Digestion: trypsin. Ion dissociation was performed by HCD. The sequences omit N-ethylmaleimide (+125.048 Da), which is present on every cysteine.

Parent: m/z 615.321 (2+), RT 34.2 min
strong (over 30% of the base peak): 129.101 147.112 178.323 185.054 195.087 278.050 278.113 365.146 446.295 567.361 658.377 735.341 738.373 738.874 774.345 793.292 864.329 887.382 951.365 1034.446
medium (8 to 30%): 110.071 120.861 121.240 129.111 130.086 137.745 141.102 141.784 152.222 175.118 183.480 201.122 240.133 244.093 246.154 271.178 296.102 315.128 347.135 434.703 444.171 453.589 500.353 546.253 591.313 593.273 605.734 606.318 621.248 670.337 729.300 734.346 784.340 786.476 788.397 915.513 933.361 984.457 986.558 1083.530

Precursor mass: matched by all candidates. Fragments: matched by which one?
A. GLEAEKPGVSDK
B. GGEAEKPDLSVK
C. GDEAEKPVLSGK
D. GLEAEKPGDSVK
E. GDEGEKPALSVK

B
The b and y ions that match come to 2 for A, 12 for B, 2 for C, 3 for D and 5 for E.

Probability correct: 0.99
Fragment annotation:
y6: 658.377
y1-18: 129.101
y4: 446.295
y1: 147.112
precursor-18^2: 606.318
y7: 786.476
b4: 315.128
y8: 915.513
y1-17: 130.086
b8: 784.340
b10: 984.457
b11: 1083.530
y9: 986.558
b5: 444.171
b3: 244.093